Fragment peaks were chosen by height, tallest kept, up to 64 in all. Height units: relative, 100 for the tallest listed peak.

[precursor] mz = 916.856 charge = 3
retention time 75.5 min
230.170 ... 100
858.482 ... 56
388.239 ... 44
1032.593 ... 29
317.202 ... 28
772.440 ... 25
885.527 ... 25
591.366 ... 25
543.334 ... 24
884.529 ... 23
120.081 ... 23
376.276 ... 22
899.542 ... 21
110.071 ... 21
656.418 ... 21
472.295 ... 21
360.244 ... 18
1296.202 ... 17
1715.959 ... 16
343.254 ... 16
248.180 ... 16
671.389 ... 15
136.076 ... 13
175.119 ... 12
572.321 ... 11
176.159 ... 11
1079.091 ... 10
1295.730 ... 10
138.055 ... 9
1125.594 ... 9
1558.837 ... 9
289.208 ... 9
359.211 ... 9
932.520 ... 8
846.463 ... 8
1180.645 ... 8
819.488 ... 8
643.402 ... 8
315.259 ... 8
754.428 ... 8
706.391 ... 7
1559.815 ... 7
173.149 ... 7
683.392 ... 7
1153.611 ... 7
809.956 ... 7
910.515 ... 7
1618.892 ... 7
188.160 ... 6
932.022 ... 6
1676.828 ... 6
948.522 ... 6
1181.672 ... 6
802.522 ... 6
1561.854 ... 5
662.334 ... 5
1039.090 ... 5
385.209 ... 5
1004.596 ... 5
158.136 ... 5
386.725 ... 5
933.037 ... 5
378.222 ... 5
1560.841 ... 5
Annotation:
  110.07 H immonium
  120.08 F immonium
  136.08 Y immonium
  175.12 y1
  230.17 cleaved tag
  359.21 b1
  472.30 b2
  754.43 b5-H2O
  772.44 b5
  885.53 b6
  932.52 y13^2
  1032.59 y15^2
Candidate: (tmt)-Q(deam)LVNSLPPYK(tmt)EISVHVFYR
Confidence: likely, 70%

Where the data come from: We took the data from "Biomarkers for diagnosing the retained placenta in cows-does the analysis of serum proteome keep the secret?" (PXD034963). organism=Bos taurus. Sample conditions: material: serum; time: 12-24 h after calving; mixed groups: retained placenta and physiologic puerperium samples plus pooled internal standard. The protein sample was treated with trypsin for digestion. Spectrometer: Q Exactive.